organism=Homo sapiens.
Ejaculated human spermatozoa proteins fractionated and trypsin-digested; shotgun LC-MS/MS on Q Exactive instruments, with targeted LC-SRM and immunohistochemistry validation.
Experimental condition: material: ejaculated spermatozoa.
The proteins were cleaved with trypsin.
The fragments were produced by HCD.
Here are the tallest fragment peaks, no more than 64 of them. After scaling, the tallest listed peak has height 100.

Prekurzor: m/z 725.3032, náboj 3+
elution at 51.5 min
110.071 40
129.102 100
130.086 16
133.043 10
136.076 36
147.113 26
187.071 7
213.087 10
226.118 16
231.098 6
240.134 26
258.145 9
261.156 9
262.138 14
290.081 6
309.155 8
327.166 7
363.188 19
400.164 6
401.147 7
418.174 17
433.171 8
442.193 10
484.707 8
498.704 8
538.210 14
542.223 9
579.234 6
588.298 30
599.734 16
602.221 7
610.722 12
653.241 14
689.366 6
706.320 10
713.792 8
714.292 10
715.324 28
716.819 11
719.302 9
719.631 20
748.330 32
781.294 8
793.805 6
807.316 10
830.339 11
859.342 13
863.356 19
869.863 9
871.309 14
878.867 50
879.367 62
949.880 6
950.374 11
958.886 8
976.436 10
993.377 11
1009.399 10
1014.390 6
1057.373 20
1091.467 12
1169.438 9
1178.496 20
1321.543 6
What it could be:
1. KEC[Carbamidomethyl]PPSC[Carbamidomethyl]HSDIDC[Carbamidomethyl]PQTDK (confidence 99%)
Mods: carbamidomethylation on C3, carbamidomethylation on C7 and carbamidomethylation on C13
Elemental formula: C86H136N26O34S3
Precursor error: +0.2 ppm
Bonds covered: 13 of 17
Protein: WAP four-disulfide core domain protein 8 (WFDC8, Q8IUA0)
Neutral mass: 2172.888 Da
Residues the ladder does not order: K1-E2, P5-C7, P14-Q15
Annotation: 110.071 -> imm H | 129.102 -> y1-H2O | 130.086 -> y1-NH3 | 133.043 -> imm C(cam) | 147.113 -> y1 | 226.118 -> int(PQ) | 240.134 -> b2-H2O | 258.145 -> b2 | 262.138 -> y2 | 290.081 -> int(EC[Carbamidomethyl]) | 309.155 -> int(PQT-H2O) | 327.166 -> int(PQT) | 363.188 -> y3 | 400.164 -> b3-H2O | 401.147 -> b3-NH3 | 418.174 -> b3 | 442.193 -> int(PQTD) | 498.704 -> b8++ | 542.223 -> b9++ | 579.234 -> int(PPSC[Carbamidomethyl]H) | 588.298 -> y5 | 599.734 -> b10++ | 713.792 -> b12++ | 714.292 -> b12++ 13C | 719.302 -> parent-H2O+++ | 719.631 -> parent-NH3+++ | 748.330 -> y6 | 793.805 -> b13++ | 830.339 -> y14++ | 859.342 -> b7 | 863.356 -> y7 | 869.863 -> y15-H2O++ | 878.867 -> y15++ | 879.367 -> y15++ 13C | 949.880 -> y16-H2O++ | 950.374 -> y16-NH3++ | 958.886 -> y16++ | 976.436 -> y8 | 1014.390 -> b17++ | 1091.467 -> y9 | 1178.496 -> y10